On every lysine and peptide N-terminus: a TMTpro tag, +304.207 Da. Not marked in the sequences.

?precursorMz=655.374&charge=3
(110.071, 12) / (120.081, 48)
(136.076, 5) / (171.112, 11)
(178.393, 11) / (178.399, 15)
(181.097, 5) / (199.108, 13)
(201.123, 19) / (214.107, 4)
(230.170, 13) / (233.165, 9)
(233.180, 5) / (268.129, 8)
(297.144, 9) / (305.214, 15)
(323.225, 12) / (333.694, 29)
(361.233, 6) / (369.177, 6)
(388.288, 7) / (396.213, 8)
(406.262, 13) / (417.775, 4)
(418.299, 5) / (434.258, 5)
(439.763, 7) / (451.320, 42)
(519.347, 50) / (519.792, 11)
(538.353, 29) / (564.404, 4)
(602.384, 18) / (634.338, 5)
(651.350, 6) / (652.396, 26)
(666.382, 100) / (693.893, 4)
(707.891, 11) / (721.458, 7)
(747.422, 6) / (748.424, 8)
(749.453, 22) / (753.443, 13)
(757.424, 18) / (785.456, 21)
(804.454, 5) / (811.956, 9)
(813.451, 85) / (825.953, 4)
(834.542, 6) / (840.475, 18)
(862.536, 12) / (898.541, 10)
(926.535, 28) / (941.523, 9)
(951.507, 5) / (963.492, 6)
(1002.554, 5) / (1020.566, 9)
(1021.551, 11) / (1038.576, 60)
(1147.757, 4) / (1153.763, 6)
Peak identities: y1 = 451.320; y2 = 538.353; y3 = 652.396; y4 = 753.443; y5 = 840.475; y6 = 941.523; y7 = 1038.576; y7^2 = 519.792; b1 = 406.262; b2 = 519.347; b3 = 666.382; b4 = 813.451; b5 = 926.535; y7-H2O = 1020.566; y7-NH3 = 1021.551; b3-CH4SO = 602.384; b4-CH4SO = 749.453; b5-CH4SO = 862.536; a4 = 785.456; a5 = 898.541; internal PT-CO = 171.112; internal PT-H2O = 181.097; internal PT = 199.108; imm F = 120.081; intact tag = 305.214
Candidate: TLM(+15.99)FIPTSTNSK
Est. probability: 99%
Lower-ranked matches: none
Modifications: oxidation on M3 | Theoretical neutral mass: 1963.0945 Da | Explained intensity: 68% | Backbone bonds with an ion: 11 of 11 | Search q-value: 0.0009 | Protein: RNA polymerase-associated protein LEO1 (LEO1, P38439) | Taxon: Saccharomyces cerevisiae | Measured neutral mass: 1963.100 Da

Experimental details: Species: Saccharomyces cerevisiae. Sample conditions: strain: W303; material: cells; genotype: wild type; medium: YEPD (yeast extract, peptone, glucose); method: TMT isobaric labelling. Protease: trypsin. Which fragmentation method? HCD.